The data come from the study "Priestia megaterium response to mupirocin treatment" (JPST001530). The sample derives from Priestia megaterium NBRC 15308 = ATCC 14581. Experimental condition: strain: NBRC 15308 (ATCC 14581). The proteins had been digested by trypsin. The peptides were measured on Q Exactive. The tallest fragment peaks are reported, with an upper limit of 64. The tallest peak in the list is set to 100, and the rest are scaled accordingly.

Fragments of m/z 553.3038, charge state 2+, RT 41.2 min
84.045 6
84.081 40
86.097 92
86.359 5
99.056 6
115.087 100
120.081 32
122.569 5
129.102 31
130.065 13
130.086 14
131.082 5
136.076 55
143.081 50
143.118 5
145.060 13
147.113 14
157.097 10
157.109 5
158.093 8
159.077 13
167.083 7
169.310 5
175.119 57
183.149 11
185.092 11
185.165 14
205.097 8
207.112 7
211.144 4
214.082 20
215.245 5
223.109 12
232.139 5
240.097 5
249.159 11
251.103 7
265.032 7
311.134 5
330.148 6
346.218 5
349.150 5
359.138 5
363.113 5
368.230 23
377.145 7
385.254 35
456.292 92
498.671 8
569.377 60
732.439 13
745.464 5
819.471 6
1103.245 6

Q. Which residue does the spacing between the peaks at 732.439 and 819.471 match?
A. Gap: 87.032 | Match: serine (S) | Residue mass: 87.032

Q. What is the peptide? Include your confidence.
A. AASGSYLAPLR (99%)

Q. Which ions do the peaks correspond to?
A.
  86.097 imm(L/I)
  115.087 a2
  131.082 internal-AS-CO
  136.076 imm(Y)
  143.081 b2
  145.060 internal-SG
  157.109 y1-H2O
  158.093 y1-NH3
  159.077 internal-AS
  175.119 y1
  183.149 internal-PL-CO
  211.144 internal-PL
  223.109 internal-SY-CO
  251.103 internal-SY
  368.230 y3-NH3
  385.254 y3
  456.292 y4
  569.377 y5
  732.439 y6
  819.471 y7

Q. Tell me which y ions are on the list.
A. y1, y3, y4, y5, y6 and y7.

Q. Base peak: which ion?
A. Ion: a2. m/z: 115.087. Corresponds to the first 2 residues (AA), charge 1+, minus CO.